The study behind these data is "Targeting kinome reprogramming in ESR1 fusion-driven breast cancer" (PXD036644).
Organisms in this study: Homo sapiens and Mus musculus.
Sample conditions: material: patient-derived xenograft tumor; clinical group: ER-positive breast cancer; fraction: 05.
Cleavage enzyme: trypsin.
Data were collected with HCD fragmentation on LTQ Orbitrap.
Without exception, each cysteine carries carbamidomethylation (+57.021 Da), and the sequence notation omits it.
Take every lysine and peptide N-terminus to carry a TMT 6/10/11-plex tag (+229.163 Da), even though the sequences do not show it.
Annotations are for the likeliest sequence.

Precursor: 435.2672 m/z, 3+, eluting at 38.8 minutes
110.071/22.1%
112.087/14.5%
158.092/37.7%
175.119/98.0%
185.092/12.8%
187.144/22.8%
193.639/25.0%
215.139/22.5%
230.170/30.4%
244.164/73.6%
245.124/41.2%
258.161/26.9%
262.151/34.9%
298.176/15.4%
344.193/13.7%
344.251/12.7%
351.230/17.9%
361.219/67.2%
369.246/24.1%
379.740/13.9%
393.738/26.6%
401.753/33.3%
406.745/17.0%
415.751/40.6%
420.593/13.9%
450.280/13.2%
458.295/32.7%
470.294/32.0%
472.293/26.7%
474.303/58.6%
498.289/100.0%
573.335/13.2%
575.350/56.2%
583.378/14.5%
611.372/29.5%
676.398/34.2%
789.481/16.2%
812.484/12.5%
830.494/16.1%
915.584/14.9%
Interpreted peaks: y_1 +R at 175.119; y_2 +S at 262.151; y_3 +V at 361.219; y_4 +L at 474.303; y_5 +T at 575.350; y_6 +T at 676.398; y_7 +I at 789.481; b_1++ +R at 193.639; b_2++ +E at 258.161; b_5 +ITT at 830.494; b_5++ at 415.751; b_6++ +L at 472.293; y_1-NH3 at 158.092; y_2-NH3 at 245.124; y_3-NH3 at 344.193; b_2-NH3 at 498.289; b_3-NH3 at 611.372; b_5-H2O at 812.484; b_5-H2O++ at 406.745; int IT-CO at 187.144; int IT at 215.139; imm. R-NH3 at 112.087; whole tag at 230.170
Best hit: REITTLVSR - secure
Mods: only the fixed ones
Formula: C53[13C]4H103N16[15N]O17
Matched intensity: 69%
Backbone bonds with an ion: 8 of 8
Neutral mass: 1302.780 Da
Residues the ladder does not order: none